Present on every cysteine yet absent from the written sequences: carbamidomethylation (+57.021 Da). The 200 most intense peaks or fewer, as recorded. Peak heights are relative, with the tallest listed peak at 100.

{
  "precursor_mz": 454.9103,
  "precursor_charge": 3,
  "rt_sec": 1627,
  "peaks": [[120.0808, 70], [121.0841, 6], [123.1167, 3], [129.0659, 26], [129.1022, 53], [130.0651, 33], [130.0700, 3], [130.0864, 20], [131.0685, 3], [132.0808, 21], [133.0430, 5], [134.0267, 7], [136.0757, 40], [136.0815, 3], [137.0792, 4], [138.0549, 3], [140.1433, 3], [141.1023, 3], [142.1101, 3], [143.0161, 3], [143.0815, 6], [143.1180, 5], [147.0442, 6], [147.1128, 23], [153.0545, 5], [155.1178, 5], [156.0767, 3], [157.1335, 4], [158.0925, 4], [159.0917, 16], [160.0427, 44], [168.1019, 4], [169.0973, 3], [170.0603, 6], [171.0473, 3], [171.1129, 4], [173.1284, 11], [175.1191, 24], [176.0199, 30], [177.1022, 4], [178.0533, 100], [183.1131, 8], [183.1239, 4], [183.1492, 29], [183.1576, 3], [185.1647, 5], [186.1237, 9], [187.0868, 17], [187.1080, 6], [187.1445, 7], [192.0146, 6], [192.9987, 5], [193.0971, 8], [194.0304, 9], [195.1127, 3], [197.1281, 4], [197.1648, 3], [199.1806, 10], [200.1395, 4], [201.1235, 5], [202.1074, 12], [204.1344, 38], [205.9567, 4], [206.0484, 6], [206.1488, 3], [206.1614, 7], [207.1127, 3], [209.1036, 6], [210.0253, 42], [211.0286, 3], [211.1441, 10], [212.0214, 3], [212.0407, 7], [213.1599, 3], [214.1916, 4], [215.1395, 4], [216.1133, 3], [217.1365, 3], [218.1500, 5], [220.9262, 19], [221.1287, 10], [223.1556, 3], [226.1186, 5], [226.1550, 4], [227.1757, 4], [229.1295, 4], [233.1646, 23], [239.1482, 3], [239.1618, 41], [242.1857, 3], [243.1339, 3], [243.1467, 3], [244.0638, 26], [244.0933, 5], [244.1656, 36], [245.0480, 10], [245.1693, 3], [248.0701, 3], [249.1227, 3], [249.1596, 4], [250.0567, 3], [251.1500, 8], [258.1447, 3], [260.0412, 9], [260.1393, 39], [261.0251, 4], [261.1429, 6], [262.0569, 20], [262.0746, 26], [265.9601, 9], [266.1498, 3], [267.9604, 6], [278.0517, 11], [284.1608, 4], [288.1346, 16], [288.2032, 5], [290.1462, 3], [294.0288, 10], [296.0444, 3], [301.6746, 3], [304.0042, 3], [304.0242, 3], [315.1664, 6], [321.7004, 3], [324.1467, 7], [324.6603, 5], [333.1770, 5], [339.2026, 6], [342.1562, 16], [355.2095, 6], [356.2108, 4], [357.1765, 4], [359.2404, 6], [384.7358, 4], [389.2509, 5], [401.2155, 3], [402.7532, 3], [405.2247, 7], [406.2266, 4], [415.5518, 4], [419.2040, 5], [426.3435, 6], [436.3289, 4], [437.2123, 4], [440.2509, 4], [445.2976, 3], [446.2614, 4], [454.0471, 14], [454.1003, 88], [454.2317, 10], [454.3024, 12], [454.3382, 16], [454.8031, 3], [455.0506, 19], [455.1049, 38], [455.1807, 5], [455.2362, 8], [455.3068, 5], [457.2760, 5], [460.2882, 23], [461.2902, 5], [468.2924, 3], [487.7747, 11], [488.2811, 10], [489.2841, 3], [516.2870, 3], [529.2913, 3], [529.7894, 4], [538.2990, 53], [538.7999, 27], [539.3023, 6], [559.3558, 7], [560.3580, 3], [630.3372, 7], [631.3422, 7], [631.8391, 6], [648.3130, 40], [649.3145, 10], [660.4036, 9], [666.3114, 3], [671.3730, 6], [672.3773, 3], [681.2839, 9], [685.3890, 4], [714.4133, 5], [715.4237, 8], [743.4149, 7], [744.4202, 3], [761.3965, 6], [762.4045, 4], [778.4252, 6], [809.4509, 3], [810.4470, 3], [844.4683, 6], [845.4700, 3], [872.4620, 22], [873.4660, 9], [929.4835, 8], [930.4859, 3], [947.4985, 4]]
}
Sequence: TWTFRPQLEGK
Reliability: very high, 99%
Mods: none; Chemical formula: C63H95N17O17; Calculated monoisotopic mass: 1361.7092 Da; Share of listed intensity explained: 22%; Source protein: Nucleoplasmin-2 (NPM2, Q86SE8); Protein positions: 29-39; Protein's organism: Homo sapiens; Measured neutral mass: 1361.709 Da; Residues the ladder does not order: T1-W2, F4-R5, P6-Q7
Assignments: imm. F 120.08; y9²⁺ 538.30; y1-H2O 129.10; a2 260.14; y2 204.13; y9²⁺+i 538.80; y1 147.11; y1-NH3 130.09; imm. W 159.09; b2 288.13; y8²⁺ 487.77; y8²⁺+i 488.28; y2-H2O 186.12; int TFR 405.22; y6 671.37; imm. F+i 121.08; int PQL 339.20; y9²⁺+2i 539.30; y3-H2O 315.17; y2-NH3 187.11; a2+i 261.14; y3 333.18; y4 446.26; y9-NH3²⁺ 529.79; y7-NH3 810.45; y6+i 672.38; y9-H2O²⁺ 529.29

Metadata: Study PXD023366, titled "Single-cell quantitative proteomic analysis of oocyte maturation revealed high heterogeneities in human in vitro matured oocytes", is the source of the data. Sample: Homo sapiens. Recorded for this sample: material: oocyte (single cell); time: metaphase II; treatment: in vitro maturation. Protein digestion was performed with trypsin. Spectra from Q Exactive HF, fragmentation method HCD.